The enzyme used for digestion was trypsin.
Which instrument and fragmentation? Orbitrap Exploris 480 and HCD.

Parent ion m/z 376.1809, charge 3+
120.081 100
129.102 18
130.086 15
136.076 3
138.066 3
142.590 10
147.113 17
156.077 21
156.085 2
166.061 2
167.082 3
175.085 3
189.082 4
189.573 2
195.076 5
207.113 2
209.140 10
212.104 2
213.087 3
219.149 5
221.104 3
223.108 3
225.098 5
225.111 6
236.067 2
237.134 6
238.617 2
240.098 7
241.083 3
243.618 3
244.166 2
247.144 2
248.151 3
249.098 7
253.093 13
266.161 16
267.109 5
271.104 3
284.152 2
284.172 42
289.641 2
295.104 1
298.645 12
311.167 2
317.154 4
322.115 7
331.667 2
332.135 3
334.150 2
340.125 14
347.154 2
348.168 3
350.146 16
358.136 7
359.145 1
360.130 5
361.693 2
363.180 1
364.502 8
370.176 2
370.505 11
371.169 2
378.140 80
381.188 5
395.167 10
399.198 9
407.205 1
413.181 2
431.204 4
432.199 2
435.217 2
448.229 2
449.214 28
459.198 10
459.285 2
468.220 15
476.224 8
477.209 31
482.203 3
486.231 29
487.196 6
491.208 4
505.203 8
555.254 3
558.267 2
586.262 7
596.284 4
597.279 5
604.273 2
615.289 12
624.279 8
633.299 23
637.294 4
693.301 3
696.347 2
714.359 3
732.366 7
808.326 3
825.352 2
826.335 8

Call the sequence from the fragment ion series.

Precursor m/z 376.1809 at 3+ works out to 1125.521 Da neutral mass.

y-ion ladder, read starting at the C-terminus, from H2O plus a proton (19.018):
y1 147.113: +128.095 = K
y2 284.172: +137.059 = H
y3 399.198: +115.026 = D
y4 486.231: +87.033 = S
y5 633.299: +147.068 = F
y6 732.366: +99.067 = V
From the end of the y ladder to the whole peptide (MH+): 394.16 = an open gap

Partial sequence: [gap 394.16]VFSDHK.

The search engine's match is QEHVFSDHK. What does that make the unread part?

QEH weighs 394.160, for the gap of 394.16.
The peptide's calculated mass is 1125.520 Da.

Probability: 99%
Peak assignments: 147.113 [y_1+], 284.172 [y_2+], 142.590 [y_2++], 399.198 [y_3+], 486.231 [y_4+], 243.618 [y_4++], 633.299 [y_5+], 317.154 [y_5++], 732.366 [y_6+], 435.217 [y_7++], 395.167 [b_3+], 129.102 [y_1-H2O+], 130.086 [y_1-NH3+], 266.161 [y_2-H2O+], 381.188 [y_3-H2O+], 468.220 [y_4-H2O+], 615.289 [y_5-H2O+], 714.359 [y_6-H2O+], 240.098 [b_2-H2O+], 241.083 [b_2-NH3+], 378.140 [b_3-NH3+], 189.082 [b_3-H2O++], 189.573 [b_3-NH3++], 476.224 [b_4-H2O+], 477.209 [b_4-NH3+], 238.617 [b_4-H2O++], 624.279 [b_5-NH3+], 825.352 [b_7-H2O+], 826.335 [b_7-NH3+], 413.181 [b_7-H2O++], 482.203 [b_8-NH3++], 370.176 [p-H2O+++], 370.505 [p-NH3+++], 209.140 [HV-CO internal], 219.149 [VF-CO internal], 225.098 [DH-CO internal], 237.134 [HV internal], 247.144 [VF internal], 249.098 [EH-H2O internal], 253.093 [DH internal], 267.109 [EH internal], 322.115 [SDH-H2O internal], 340.125 [SDH internal], 487.196 [FSDH internal], 120.081 [imm. F]